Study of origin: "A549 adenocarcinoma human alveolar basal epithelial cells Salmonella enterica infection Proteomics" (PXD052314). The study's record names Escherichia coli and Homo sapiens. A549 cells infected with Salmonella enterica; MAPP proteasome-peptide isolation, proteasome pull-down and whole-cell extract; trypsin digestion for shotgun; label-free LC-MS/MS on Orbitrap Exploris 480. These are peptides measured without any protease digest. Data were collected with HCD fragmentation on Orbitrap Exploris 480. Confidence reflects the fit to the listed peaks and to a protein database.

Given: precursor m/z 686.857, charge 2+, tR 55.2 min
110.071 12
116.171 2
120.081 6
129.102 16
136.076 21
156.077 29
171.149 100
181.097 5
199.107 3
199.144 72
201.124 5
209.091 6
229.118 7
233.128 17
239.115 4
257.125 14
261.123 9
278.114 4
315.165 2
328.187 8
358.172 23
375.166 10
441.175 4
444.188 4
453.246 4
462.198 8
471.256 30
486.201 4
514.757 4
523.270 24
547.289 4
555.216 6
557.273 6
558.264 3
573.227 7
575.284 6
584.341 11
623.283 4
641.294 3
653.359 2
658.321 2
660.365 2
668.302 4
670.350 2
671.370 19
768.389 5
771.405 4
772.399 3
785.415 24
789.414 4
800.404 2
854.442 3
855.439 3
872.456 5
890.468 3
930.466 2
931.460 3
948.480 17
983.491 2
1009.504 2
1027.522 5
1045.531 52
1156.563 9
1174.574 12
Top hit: VVEPYNSILTTH 99%
Molecular formula: C62H97N15O20
Explained intensity: 82%
Backbone bonds with an ion: 10 of 11
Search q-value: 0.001
Observed mass: 1371.699 Da
Order not fixed by the main ion series: none
Peak labels: a2 171.149 | b2 199.144 | y9 1045.531 | y4 471.256 | y1 156.077 | y7 785.415 | y9++ 523.270 | y3 358.172 | imm. Y 136.076 | y6 671.370 | int PY-CO 233.128 | y8 948.480 | y2 257.125 | y10 1174.574 | imm. H 110.071 | y5 584.341 | int PYN 375.166 | int PY 261.123 | y10-H2O 1156.563 | b3 328.187 | int PYNS 462.198 | int VE 229.118 | int PYNSI 575.284 | int SI 201.124 | y7-NH3 768.389 | y9-H2O 1027.522 | y2-H2O 239.115 | y9-NH3++ 514.757 | int YN 278.114 | y4-H2O 453.246 | y8-NH3 931.460 | int NSI 315.165 | y6-H2O 653.359 | y8-H2O 930.466